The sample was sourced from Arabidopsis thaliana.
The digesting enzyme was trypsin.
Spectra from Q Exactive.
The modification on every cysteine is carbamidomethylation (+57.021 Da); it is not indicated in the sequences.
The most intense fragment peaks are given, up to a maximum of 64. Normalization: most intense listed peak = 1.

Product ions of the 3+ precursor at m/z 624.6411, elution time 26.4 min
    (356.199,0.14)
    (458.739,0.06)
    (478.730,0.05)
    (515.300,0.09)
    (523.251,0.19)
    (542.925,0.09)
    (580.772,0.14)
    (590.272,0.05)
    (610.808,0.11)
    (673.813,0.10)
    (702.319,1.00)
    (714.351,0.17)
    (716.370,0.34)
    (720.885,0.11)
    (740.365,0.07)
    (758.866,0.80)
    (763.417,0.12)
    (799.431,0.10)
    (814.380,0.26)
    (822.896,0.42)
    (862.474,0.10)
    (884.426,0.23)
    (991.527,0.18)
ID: NLQIGWDESAAGDRPSR, 0.99
Modifications: none | Monoisotopic mass: 1870.8922 Da | Intensity explained: 65% | Backbone bonds with an ion: 8 of 16 | Residues whose order the peaks leave open: N1-L2, S9-D13, R14-R17
Peak labels:
    (356.199,0.14) b3
    (458.739,0.06) y9++
    (478.730,0.05) n/a
    (515.300,0.09) y4
    (523.251,0.19) y10++
    (542.925,0.09) n/a
    (580.772,0.14) y11++
    (590.272,0.05) n/a
    (610.808,0.11) n/a
    (673.813,0.10) y12++
    (702.319,1.00) y13++
    (714.351,0.17) n/a
    (716.370,0.34) n/a
    (720.885,0.11) n/a
    (740.365,0.07) n/a
    (758.866,0.80) y14++
    (763.417,0.12) n/a
    (799.431,0.10) n/a
    (814.380,0.26) y15-NH3++
    (822.896,0.42) y15++
    (862.474,0.10) n/a
    (884.426,0.23) n/a
    (991.527,0.18) n/a